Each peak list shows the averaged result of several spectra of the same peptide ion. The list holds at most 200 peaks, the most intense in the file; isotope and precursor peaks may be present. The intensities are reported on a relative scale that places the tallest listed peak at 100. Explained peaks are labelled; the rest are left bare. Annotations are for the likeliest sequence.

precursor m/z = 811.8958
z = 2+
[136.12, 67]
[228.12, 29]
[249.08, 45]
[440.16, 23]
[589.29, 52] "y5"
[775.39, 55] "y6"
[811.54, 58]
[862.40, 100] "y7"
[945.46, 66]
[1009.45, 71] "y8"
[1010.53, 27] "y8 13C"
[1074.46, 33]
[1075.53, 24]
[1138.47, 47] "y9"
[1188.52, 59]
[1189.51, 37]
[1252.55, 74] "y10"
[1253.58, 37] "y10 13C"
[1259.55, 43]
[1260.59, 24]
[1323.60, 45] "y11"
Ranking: {"VSLANEM[+15.9949]SWEALTR": "confident"}
Chemical formula: C69H111N19O24S

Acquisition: organism=Zea mays. Fragmentation: HCD. Fragment tolerance: 0.5 m/z.